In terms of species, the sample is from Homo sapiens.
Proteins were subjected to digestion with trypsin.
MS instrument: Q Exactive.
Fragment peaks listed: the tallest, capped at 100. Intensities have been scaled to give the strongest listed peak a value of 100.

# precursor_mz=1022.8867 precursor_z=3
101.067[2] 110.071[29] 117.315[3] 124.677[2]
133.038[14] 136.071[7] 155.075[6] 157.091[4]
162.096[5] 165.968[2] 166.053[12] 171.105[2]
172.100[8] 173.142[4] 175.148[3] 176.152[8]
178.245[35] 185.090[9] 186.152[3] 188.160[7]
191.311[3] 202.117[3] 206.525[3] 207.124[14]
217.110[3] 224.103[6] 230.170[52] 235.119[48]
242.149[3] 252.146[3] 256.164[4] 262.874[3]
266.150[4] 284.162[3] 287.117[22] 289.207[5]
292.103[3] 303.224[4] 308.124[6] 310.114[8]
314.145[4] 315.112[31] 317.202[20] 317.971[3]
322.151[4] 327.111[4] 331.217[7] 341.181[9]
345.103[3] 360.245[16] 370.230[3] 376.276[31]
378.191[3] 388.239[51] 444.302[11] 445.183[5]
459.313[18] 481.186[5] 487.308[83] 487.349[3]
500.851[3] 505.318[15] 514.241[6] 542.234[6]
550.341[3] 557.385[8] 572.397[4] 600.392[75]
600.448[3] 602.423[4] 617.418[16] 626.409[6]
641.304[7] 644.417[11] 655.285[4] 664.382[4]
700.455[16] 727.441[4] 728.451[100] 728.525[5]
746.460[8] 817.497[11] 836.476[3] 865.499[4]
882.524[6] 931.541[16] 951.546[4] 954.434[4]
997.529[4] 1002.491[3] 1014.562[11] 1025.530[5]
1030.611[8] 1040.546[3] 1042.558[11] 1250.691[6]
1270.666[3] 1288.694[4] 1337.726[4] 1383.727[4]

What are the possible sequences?
[+229.1629]-SAVLQPGC[+57.0215]PSVGIPHSGYVNAQLEK[+229.1629], 99%

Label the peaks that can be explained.
376.28,y1
505.32,y2
746.46,y4
817.50,y5
931.54,y6
1030.61,y7
1250.69,y9
1337.73,y10
317.20,b1
388.24,b2
487.31,b3
600.39,b4
728.45,b5
882.52,b7
1042.56,b8
370.23,b2-H2O
865.50,b7-NH3
1025.53,b8-NH3
289.21,a1
360.25,a2
459.31,a3
572.40,a4
700.46,a5
1014.56,a8
185.09,internal PS
207.12,internal PH-CO
235.12,internal PH
242.15,internal LQ
266.15,internal PSV-H2O
284.16,internal PSV
308.12,internal SGY
314.15,internal NAQ
315.11,internal PGC[+57.0215]
322.15,internal PHS
341.18,internal PSVG
445.18,internal HSGY
542.23,internal PHSGY
641.30,internal PHSGYV
110.07,immonium H
230.17,whole tag

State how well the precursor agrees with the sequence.
The calculated value is m/z 1022.8864, and the resulting error is +0.3 ppm.